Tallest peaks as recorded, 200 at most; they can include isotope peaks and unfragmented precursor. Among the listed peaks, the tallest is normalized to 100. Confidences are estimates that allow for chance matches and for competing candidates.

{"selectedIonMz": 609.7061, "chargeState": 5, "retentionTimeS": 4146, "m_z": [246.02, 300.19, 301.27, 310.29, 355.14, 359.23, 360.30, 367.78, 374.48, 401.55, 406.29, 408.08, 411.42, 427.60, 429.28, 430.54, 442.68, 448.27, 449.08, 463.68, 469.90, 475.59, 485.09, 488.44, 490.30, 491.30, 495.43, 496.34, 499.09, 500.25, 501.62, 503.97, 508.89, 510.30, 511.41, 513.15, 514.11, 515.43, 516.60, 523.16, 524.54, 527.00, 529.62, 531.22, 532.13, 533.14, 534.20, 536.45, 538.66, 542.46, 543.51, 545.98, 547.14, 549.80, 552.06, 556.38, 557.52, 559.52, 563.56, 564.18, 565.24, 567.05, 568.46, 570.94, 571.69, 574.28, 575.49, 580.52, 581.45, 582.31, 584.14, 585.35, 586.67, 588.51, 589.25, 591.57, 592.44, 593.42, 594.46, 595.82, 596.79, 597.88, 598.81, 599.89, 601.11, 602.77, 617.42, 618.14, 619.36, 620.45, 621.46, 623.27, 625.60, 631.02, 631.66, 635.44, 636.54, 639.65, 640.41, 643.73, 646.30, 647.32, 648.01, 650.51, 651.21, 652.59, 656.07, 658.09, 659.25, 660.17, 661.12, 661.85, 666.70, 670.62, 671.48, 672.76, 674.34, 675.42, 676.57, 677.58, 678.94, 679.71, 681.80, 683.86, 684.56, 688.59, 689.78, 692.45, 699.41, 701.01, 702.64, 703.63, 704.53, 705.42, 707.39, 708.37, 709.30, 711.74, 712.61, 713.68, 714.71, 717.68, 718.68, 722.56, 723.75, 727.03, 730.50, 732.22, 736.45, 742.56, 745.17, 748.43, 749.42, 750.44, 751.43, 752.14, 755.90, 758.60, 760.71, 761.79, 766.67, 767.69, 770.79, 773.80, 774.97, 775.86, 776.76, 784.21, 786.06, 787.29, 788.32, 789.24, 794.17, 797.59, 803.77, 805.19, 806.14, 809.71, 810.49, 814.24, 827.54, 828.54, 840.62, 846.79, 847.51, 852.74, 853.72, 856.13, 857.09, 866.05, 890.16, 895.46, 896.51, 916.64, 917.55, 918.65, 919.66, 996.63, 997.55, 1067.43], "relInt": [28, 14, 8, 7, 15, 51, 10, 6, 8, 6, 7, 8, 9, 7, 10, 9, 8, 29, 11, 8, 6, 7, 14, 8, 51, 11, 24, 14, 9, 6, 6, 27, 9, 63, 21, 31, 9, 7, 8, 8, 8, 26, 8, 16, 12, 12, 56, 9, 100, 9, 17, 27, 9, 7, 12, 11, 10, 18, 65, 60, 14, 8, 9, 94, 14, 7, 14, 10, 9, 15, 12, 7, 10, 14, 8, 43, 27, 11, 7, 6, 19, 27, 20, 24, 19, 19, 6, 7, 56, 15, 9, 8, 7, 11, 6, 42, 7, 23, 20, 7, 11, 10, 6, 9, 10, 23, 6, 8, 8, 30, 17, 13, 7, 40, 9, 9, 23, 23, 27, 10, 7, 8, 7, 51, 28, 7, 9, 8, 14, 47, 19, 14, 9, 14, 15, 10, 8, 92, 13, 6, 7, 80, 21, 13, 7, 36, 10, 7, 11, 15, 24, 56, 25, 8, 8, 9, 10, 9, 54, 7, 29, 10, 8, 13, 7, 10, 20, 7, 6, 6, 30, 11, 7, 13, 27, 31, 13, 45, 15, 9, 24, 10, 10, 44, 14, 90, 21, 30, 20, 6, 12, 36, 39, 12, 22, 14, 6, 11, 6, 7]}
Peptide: TDKVYYHHTGHIGGIK(+42.01)QATFEEMIAR [0.65]; TDK(+42.01)VYYHHTGHIGGIKQATFEEMIAR [0.20]
The fragments leave the site open.
Ion assignments (best match): 359.23 [y3], 360.30 [y3 13C], 490.30 [y4], 491.30 [y4 13C], 619.36 [y5], 620.45 [y5 13C], 670.62 [b11^2], 717.68 [b19^3], 727.03 [b12^2], 748.43 [y6], 749.42 [y6 13C], 809.71 [b21^3], 840.62 [b15^2], 895.46 [y7]

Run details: The protease used was trypsin. Measured on LTQ Orbitrap Elite (CID). Fragments were measured at unit resolution, so match them within 0.5 m/z.